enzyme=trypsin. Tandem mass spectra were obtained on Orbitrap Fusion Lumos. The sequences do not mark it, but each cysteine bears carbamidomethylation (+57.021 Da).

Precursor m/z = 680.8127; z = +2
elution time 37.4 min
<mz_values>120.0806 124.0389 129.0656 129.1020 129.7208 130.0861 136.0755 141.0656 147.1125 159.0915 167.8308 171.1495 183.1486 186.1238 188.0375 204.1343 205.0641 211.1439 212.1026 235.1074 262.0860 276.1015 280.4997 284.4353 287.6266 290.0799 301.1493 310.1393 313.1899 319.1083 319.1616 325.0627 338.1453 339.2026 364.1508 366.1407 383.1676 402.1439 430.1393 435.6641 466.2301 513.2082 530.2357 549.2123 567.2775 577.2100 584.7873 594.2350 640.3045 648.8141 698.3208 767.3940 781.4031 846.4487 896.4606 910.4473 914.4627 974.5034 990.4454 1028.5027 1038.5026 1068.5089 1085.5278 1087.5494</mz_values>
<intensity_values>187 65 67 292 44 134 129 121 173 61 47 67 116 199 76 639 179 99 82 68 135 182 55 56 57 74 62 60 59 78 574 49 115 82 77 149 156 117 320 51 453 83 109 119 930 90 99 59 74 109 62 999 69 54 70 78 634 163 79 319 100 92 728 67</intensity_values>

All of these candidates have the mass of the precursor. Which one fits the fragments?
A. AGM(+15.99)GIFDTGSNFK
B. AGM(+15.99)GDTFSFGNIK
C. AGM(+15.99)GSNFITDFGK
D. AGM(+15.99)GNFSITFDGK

Option: D; peptide: AGM(+15.99)GNFSITFDGK.

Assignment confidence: near certain
Annotated peaks:
120.0806	immonium F
129.0656	b2
129.1020	y1-H2O
130.0861	y1-NH3
147.1125	y1
186.1238	y2-H2O
204.1343	y2
205.0641	internal-GM(+15.99)
212.1026	b3-CH4SO
235.1074	internal-FS
262.0860	internal-GM(+15.99)G
276.1015	b3
301.1493	y3-H2O
319.1083	internal-M(+15.99)GN
319.1616	y3
364.1508	internal-TFD
383.1676	b5-CH4SO
430.1393	b5-NH3
466.2301	y4
530.2357	b6-CH4SO
567.2775	y5
577.2100	b6-NH3
594.2350	b6
648.8141	precursor-CH4SO²⁺
767.3940	y7
896.4606	y8-H2O
914.4627	y8
1028.5027	y9
1068.5089	y10-NH3
1085.5278	y10